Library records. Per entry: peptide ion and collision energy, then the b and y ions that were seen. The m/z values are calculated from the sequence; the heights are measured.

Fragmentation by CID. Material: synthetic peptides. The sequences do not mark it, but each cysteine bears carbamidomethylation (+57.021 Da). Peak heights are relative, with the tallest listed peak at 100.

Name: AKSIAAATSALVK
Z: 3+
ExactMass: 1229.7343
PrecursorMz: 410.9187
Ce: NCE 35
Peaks
(147.113,12.5) <y1>
(200.139,25.0) <b2>
(271.668,25.0) <b6(2+)>
(307.187,50.0) <b7(2+)>
(309.695,25.0) <y6(2+)>
(345.213,37.5) <y7(2+)>
(357.711,37.5) <b8(2+)>
(359.265,12.5) <y3>
(380.732,25.0) <y8(2+)>
(401.227,25.0) <b9(2+)>
(430.302,25.0) <y4>
(471.293,100.0) <b5>
(472.792,25.0) <y10(2+)>
(493.287,37.5) <b11(2+)>
(517.334,37.5) <y5>
(542.330,62.5) <b6>
(580.356,87.5) <y12(2+)>
(613.367,12.5) <b7>
(618.382,62.5) <y6>
(689.419,12.5) <y7>
END

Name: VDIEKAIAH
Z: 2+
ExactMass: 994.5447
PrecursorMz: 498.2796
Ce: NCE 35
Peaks
(156.077,37.0) <y1>
(215.103,12.0) <b2>
(227.114,15.0) <y2>
(270.169,4.0) <y5(2+)>
(328.187,5.0) <b3>
(328.684,2.0) <b6(2+)>
(334.690,2.0) <y6(2+)>
(340.198,10.0) <y3>
(385.226,3.0) <b7(2+)>
(391.232,100.0) <y7(2+)>
(411.235,24.0) <y4>
(420.745,2.0) <b8(2+)>
(448.745,54.0) <y8(2+)>
(457.229,11.0) <b4>
(539.330,35.0) <y5>
(585.324,4.0) <b5>
(656.361,9.0) <b6>
(668.373,34.0) <y6>
(769.445,16.0) <b7>
(781.457,20.0) <y7>
(840.483,56.0) <b8>
(896.484,4.0) <y8>
END

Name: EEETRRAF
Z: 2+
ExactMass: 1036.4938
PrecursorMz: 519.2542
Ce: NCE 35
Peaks
(166.086,8.5) <y1>
(237.123,4.3) <y2>
(259.092,2.1) <b2>
(325.690,87.3) <y5(2+)>
(390.212,70.2) <y6(2+)>
(393.224,21.3) <y3>
(401.196,31.9) <b6(2+)>
(436.715,91.5) <b7(2+)>
(454.733,100.0) <y7(2+)>
(489.183,8.5) <b4>
(645.284,4.3) <b5>
END

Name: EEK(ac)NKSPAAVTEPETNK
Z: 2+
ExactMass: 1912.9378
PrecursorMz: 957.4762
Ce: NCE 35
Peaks
(362.203,8.0) <y3>
(429.198,7.0) <b3>
(491.246,3.0) <y4>
(530.269,2.0) <y10(2+)>
(543.241,3.0) <b4>
(588.299,94.0) <y5>
(671.336,5.0) <b5>
(686.359,3.0) <y13(2+)>
(712.357,2.0) <b13(2+)>
(717.341,11.0) <y6>
(743.381,3.0) <y14(2+)>
(758.368,21.0) <b6>
(818.389,40.0) <y7>
(828.434,18.0) <y15(2+)>
(855.421,2.0) <b7>
(884.423,7.0) <b16(2+)>
(892.955,23.0) <y16(2+)>
(917.457,26.0) <y8>
(926.458,10.0) <b8>
(988.495,17.0) <y9>
(997.495,4.0) <b9>
(1059.532,6.0) <y10>
(1096.563,19.0) <b10>
(1156.584,100.0) <y11>
(1197.611,7.0) <b11>
(1243.616,69.0) <y12>
(1326.654,51.0) <b12>
(1371.711,14.0) <y13>
(1485.754,10.0) <y14>
(1552.749,4.0) <b14>
(1653.797,1.0) <b15>
(1767.840,1.0) <b16>
END

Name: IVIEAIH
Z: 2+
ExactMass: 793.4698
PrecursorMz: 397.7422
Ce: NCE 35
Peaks
(213.160,41.0) <b2>
(291.666,4.0) <y5(2+)>
(326.244,4.0) <b3>
(340.198,5.0) <y3>
(341.200,2.0) <y6(2+)>
(455.286,1.0) <b4>
(469.241,9.0) <y4>
(582.325,100.0) <y5>
(681.393,4.0) <y6>
END

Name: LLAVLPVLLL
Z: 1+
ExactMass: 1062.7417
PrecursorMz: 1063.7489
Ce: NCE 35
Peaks
(397.281,3.0) <b4>
(510.365,7.0) <b5>
(554.391,37.0) <y5>
(607.418,10.0) <b6>
(667.475,11.0) <y6>
(706.486,38.0) <b7>
(766.544,2.0) <y7>
(819.570,100.0) <b8>
(837.581,3.0) <y8>
(932.654,100.0) <b9>
(950.665,4.0) <y9>
END

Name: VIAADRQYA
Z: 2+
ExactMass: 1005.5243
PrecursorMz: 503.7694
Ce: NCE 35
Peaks
(213.160,25.0) <b2>
(253.118,6.0) <y2>
(284.197,10.0) <b3>
(355.234,4.0) <b4>
(377.714,2.0) <b7(2+)>
(381.177,2.0) <y3>
(397.693,9.0) <y7(2+)>
(454.235,5.0) <y8(2+)>
(459.246,43.0) <b8(2+)>
(470.261,3.0) <b5>
(537.278,3.0) <y4>
(626.362,3.0) <b6>
(652.305,13.0) <y5>
(723.342,19.0) <y6>
(754.421,17.0) <b7>
(794.379,100.0) <y7>
(907.463,1.0) <y8>
END

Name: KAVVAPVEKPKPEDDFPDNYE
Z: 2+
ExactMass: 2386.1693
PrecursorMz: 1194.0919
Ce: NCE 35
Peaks
(398.276,8.0) <b4>
(425.167,2.0) <y3>
(469.313,35.0) <b5>
(566.366,2.0) <b6>
(637.246,55.0) <y5>
(665.434,9.0) <b7>
(687.411,1.0) <b13(2+)>
(744.925,1.0) <b14(2+)>
(784.315,59.0) <y6>
(794.477,25.0) <b8>
(802.438,3.0) <b15(2+)>
(861.878,1.0) <y14(2+)>
(875.972,8.0) <b16(2+)>
(899.342,7.0) <y7>
(922.572,44.0) <b9>
(924.499,4.0) <b17(2+)>
(959.939,10.0) <y16(2+)>
(982.012,100.0) <b18(2+)>
(995.457,8.0) <y17(2+)>
(1014.369,2.0) <y8>
(1019.625,3.0) <b10>
(1039.034,28.0) <b19(2+)>
(1044.992,14.0) <y18(2+)>
(1094.526,16.0) <y19(2+)>
(1120.565,46.0) <b20(2+)>
(1130.044,27.0) <y20(2+)>
(1147.720,40.0) <b11>
(1240.464,34.0) <y10>
(1368.559,4.0) <y11>
(1373.815,14.0) <b13>
(1465.612,59.0) <y12>
(1488.842,53.0) <b14>
(1593.707,27.0) <y13>
(1603.869,82.0) <b15>
(1722.749,10.0) <y14>
(1750.937,57.0) <b16>
(1821.818,3.0) <y15>
(1918.870,81.0) <y16>
(1963.017,2.0) <b18>
(1989.908,24.0) <y17>
END

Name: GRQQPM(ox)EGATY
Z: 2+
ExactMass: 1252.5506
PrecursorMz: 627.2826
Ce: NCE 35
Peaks
(182.081,1.0) <y1>
(214.130,1.0) <b2>
(283.129,20.0) <y2>
(284.154,1.0) <b5(2+)>
(342.188,2.0) <b3>
(411.187,1.0) <y4>
(470.247,42.0) <b4>
(486.222,11.0) <b9(2+)>
(536.746,100.0) <b10(2+)>
(540.230,4.0) <y5>
(714.335,8.0) <b6>
(784.318,33.0) <y7>
(843.378,10.0) <b7>
(900.399,4.0) <b8>
(912.377,1.0) <y8>
(971.436,34.0) <b9>
(1040.435,1.0) <y9>
(1072.484,2.0) <b10>
END

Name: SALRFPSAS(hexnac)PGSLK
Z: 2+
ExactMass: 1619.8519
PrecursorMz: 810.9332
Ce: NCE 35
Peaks
(260.197,4.0) <y2>
(272.160,2.0) <b3>
(347.229,2.0) <y3>
(404.250,5.0) <y4>
(428.262,33.0) <b4>
(475.245,2.0) <y8(2+)>
(501.303,100.0) <y5>
(523.772,3.0) <y9(2+)>
(560.785,3.0) <b9(2+)>
(575.330,22.0) <b5>
(597.306,2.0) <y10(2+)>
(609.312,5.0) <b10(2+)>
(672.383,17.0) <b6>
(675.357,3.0) <y11(2+)>
(681.338,23.0) <b12(2+)>
(731.899,8.0) <y12(2+)>
(737.880,9.0) <b13(2+)>
(759.415,15.0) <b7>
(767.417,11.0) <y13(2+)>
(791.415,16.0) <y6>
(830.452,28.0) <b8>
(862.452,5.0) <y7>
(949.484,13.0) <y8>
(1046.536,10.0) <y9>
(1120.563,49.0) <b9>
(1193.605,19.0) <y10>
(1274.638,3.0) <b11>
(1349.706,3.0) <y11>
(1361.670,16.0) <b12>
(1474.754,31.0) <b13>
END

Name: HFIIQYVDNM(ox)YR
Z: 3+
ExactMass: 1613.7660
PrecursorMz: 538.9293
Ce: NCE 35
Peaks
(169.595,2.0) <y2(2+)>
(175.119,8.0) <y1>
(199.613,2.0) <b3(2+)>
(243.112,7.0) <y3(2+)>
(256.155,4.0) <b4(2+)>
(285.135,2.0) <b2>
(300.134,3.0) <y4(2+)>
(320.184,16.0) <b5(2+)>
(338.182,13.0) <y2>
(357.647,9.0) <y5(2+)>
(398.219,7.0) <b3>
(401.716,38.0) <b6(2+)>
(407.182,28.0) <y6(2+)>
(451.250,63.0) <b7(2+)>
(485.218,8.0) <y3>
(488.713,10.0) <y7(2+)>
(508.764,10.0) <b8(2+)>
(511.303,100.0) <b4>
(552.743,2.0) <y8(2+)>
(565.785,3.0) <b9(2+)>
(599.261,14.0) <y4>
(639.361,55.0) <b5>
(665.827,2.0) <y10(2+)>
(714.288,81.0) <y5>
(720.834,9.0) <b11(2+)>
(802.425,51.0) <b6>
(813.356,17.0) <y6>
(901.493,7.0) <b7>
(976.419,12.0) <y7>
END

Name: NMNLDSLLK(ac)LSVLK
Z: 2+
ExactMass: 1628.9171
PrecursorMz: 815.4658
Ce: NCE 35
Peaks
(246.091,9.0) <b2>
(260.197,12.0) <y2>
(359.265,30.0) <y3>
(360.134,19.0) <b3>
(446.297,94.0) <y4>
(473.218,24.0) <b4>
(536.279,1.0) <b9(2+)>
(559.381,68.0) <y5>
(588.245,19.0) <b5>
(675.277,10.0) <b6>
(685.871,2.0) <b12(2+)>
(692.924,5.0) <y12(2+)>
(729.487,83.0) <y6>
(742.413,2.0) <b13(2+)>
(758.444,10.0) <y13(2+)>
(788.361,23.0) <b7>
(842.571,72.0) <y7>
(901.445,24.0) <b8>
(955.655,24.0) <y8>
(1042.687,57.0) <y9>
(1071.550,38.0) <b9>
(1157.714,100.0) <y10>
(1184.634,69.0) <b10>
(1270.798,36.0) <y11>
(1271.666,45.0) <b11>
(1370.735,5.0) <b12>
(1384.841,50.0) <y12>
(1483.819,23.0) <b13>
END

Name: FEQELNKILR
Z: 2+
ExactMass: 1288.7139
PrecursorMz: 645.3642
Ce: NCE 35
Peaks
(277.118,16.7) <b2>
(288.203,18.3) <y2>
(322.216,5.0) <y5(2+)>
(401.287,31.7) <y3>
(405.177,11.7) <b3>
(443.279,5.0) <y7(2+)>
(445.224,3.3) <b7(2+)>
(501.766,3.3) <b8(2+)>
(507.309,100.0) <y8(2+)>
(529.382,30.0) <y4>
(534.219,23.3) <b4>
(558.308,3.3) <b9(2+)>
(571.830,41.7) <y9(2+)>
(756.509,56.7) <y6>
(761.346,5.0) <b6>
(885.552,55.0) <y7>
(889.441,5.0) <b7>
(1002.525,13.3) <b8>
(1013.610,45.0) <y8>
(1115.609,13.3) <b9>
(1142.653,1.7) <y9>
END